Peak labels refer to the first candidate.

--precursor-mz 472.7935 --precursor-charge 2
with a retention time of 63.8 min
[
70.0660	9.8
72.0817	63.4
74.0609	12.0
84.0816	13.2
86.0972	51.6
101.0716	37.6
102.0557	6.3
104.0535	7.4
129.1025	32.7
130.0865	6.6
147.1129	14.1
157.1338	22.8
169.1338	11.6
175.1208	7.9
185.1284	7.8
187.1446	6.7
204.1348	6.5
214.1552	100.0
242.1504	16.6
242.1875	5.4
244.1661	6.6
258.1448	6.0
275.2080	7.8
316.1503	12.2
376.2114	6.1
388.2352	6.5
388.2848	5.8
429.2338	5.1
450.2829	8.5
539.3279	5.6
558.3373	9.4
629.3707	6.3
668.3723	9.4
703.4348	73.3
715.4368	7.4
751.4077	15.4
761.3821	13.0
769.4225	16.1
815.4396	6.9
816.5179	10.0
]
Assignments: 147.11 (y1), 275.21 (y2), 703.43 (y6), 816.52 (y7), 242.15 (b2), 129.10 (y1-18), 130.09 (y1-17), 101.07 (a1), 214.16 (a2), 242.19 (internal LK), 316.15 (internal SEV), 429.23 (internal ISEV), 72.08 (imm(V)), 84.08 (imm(K-17)), 86.10 (imm(L/I)), 102.06 (imm(E))
Top hit: (cam)-AISEVLKK (prob. 0.80)

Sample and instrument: The protease here was trypsin. The mass spectrometer used was Q Exactive, with HCD as the fragmentation method.